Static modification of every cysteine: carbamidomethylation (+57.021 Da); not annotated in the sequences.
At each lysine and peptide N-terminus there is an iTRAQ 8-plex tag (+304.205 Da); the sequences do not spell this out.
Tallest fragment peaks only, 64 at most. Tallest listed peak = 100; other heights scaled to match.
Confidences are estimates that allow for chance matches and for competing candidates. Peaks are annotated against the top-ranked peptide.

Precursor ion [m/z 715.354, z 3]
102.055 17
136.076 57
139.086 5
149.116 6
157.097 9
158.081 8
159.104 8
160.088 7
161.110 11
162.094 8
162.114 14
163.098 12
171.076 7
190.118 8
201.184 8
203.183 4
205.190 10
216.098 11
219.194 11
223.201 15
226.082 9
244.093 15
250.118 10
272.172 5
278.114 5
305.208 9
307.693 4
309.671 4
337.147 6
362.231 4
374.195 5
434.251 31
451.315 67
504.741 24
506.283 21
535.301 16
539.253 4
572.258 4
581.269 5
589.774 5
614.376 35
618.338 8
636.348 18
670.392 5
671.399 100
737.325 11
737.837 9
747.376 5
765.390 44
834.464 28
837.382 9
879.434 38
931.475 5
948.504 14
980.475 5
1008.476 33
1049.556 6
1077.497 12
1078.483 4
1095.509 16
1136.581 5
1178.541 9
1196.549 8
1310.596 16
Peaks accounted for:
451.32 y_1 +K
614.38 y_2 +Y
307.69 y_2++
671.40 y_3 +G
834.46 y_4 +Y
948.50 y_5 +N
1049.56 y_6 +T
1136.58 y_7 +S
434.25 b_1 +E
535.30 b_2 +T
636.35 b_3 +T
765.39 b_4 +E
879.43 b_5 +N
1008.48 b_6 +E
1095.51 b_7 +S
1196.55 b_8 +T
1310.60 b_9 +N
931.48 y_5-NH3
618.34 b_3-H2O
747.38 b_4-H2O
1077.50 b_7-H2O
1078.48 b_7-NH3
1178.54 b_8-H2O
980.48 a_6
216.10 internal TN
226.08 internal EN-H2O
244.09 internal EN
250.12 internal NY-CO
278.11 internal NY
102.06 immonium E
136.08 immonium Y
Putative peptide: ETTENESTNYGYK (very strong)
PTMs: only the fixed ones; Chemical formula: C78[13C]14H142N22[15N]2O34; Theoretical neutral mass: 2143.0531 Da; Cleavages seen: 12 of 12; Source protein: Photosystem II protein D1 (psbA, A0T0G9); Residues: 226-238; Precursor neutral mass: 2143.040 Da; Order not shown by the fragments: none

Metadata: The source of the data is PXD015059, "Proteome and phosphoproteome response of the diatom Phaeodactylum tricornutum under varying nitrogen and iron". The sample under study is from Phaeodactylum tricornutum. The sample: material: cells. Digestion of the proteins employed trypsin. The mass spectrometer used for acquisition was LTQ Orbitrap Velos.